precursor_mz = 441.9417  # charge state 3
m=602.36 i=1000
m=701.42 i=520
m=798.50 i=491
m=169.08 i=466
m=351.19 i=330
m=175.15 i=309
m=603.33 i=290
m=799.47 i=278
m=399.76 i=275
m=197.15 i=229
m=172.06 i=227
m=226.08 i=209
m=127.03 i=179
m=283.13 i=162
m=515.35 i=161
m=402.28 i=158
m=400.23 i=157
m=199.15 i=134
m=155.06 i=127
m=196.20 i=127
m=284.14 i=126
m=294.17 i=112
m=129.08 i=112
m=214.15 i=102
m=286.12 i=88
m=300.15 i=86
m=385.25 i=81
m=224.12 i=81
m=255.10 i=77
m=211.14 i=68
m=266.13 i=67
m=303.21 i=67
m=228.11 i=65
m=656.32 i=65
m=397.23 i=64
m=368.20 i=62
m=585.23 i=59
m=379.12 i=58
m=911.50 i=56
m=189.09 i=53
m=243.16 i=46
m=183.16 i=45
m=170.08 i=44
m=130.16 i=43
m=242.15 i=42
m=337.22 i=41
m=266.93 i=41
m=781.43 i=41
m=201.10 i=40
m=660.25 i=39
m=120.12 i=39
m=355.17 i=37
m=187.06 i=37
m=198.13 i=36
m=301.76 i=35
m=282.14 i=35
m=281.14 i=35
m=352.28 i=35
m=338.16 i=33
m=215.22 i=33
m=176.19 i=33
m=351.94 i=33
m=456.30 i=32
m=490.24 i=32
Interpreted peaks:
m/z 175.15: y(1) +R
m/z 303.21: y(2) +K
m/z 402.28: y(3) +V
m/z 515.35: y(4) +L
m/z 602.36: y(5) +S
m/z 301.76: y(5)²⁺
m/z 701.42: y(6) +V
m/z 351.19: y(6)²⁺
m/z 798.50: y(7) +P
m/z 399.76: y(7)²⁺
m/z 911.50: y(8) +L
m/z 456.30: y(8)²⁺
m/z 172.06: b(2) +GN
m/z 300.15: b(3) +Q
m/z 286.12: y(2)-NH3
m/z 155.06: b(2)-NH3
m/z 282.14: b(3)-H2O
m/z 283.13: b(3)-NH3
m/z 603.33: y(5) M+1
m/z 799.47: y(7) M+1
Match: GNQLLPVSLVKR
Chance of being right: 0.99
Modified residues: none; Share of listed intensity explained: 57%; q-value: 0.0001; Neutral mass: 1322.803 Da

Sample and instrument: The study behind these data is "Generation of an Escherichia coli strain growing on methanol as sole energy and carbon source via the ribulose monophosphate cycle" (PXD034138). The sample comes from Escherichia coli. The sample: material: cells. Proteins were cut into peptides with trypsin. Acquisition instrument: Orbitrap Fusion Lumos. Fragment masses are of low resolution, good to about 0.5 m/z.